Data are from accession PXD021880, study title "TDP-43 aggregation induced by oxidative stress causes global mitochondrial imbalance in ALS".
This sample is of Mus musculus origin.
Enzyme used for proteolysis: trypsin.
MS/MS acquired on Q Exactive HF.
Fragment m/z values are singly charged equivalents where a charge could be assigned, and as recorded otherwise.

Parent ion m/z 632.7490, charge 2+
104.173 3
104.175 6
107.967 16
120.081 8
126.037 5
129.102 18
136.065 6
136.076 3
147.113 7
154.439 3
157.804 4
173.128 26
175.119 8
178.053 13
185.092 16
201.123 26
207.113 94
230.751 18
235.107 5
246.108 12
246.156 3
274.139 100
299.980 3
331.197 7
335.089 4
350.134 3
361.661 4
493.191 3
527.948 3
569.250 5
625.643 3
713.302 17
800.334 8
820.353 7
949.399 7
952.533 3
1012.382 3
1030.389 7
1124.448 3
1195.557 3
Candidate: SFDDSGSGYC[+71.0371]R [70%]
Fragment assignments:
104.173 3 unknown
104.175 6 unknown
107.967 16 unknown
120.081 8 F immonium
126.037 5 unknown
129.102 18 unknown
136.065 6 unknown
136.076 3 Y immonium
147.113 7 unknown
154.439 3 unknown
157.804 4 unknown
173.128 26 unknown
175.119 8 y1
178.053 13 unknown
185.092 16 unknown
201.123 26 unknown
207.113 94 a2
230.751 18 unknown
235.107 5 b2
246.108 12 unknown
246.156 3 unknown
274.139 100 unknown
299.980 3 unknown
331.197 7 unknown
335.089 4 unknown
350.134 3 b3
361.661 4 unknown
493.191 3 unknown
527.948 3 unknown
569.250 5 y4
625.643 3 unknown
713.302 17 y6
800.334 8 y7
820.353 7 unknown
949.399 7 unknown
952.533 3 unknown
1012.382 3 y9-H2O
1030.389 7 y9
1124.448 3 unknown
1195.557 3 unknown